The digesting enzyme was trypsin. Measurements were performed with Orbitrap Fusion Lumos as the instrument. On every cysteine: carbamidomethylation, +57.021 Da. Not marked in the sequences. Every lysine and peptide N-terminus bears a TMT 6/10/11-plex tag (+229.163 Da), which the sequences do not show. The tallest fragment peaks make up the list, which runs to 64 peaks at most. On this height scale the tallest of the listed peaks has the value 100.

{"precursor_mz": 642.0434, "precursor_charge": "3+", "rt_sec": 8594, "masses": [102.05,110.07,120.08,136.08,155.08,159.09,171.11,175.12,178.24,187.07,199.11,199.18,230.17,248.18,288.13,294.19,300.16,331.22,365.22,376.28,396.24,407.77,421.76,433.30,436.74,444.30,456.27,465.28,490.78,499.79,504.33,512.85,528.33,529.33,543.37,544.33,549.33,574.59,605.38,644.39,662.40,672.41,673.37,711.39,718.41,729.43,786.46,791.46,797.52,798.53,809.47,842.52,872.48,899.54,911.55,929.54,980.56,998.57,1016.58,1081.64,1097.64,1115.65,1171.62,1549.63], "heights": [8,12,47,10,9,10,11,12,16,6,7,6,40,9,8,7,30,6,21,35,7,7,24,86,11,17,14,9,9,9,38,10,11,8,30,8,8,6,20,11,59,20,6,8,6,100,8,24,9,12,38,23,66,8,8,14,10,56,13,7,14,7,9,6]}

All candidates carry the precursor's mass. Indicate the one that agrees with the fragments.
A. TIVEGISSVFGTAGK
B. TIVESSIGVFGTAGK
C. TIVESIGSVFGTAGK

Choice A (TIVEGISSVFGTAGK).

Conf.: near certain
Peak labels: 729.43 = b(5) | 433.30 = y(2) | 662.40 = y(5) | 998.57 = b(8)-H2O | 120.08 = F immonium | 230.17 = tag ion | 809.47 = y(6) | 504.33 = y(3) | 376.28 = y(1) | 543.37 = b(3) | 300.16 = int EGI | 791.46 = y(6)-H2O | 842.52 = b(6) | 605.38 = y(4) | 672.41 = b(4) | 444.30 = b(2) | 929.54 = b(7) | 1097.64 = b(9)-H2O | 1016.58 = b(8) | 644.39 = y(5)-H2O | 171.11 = int GI | 102.05 = E immonium | 911.55 = b(7)-H2O | 396.24 = y(6)-H2O++ | 1115.65 = b(9) | 294.19 = y(4)-H2O++ | 331.22 = b(1) | 187.07 = int EG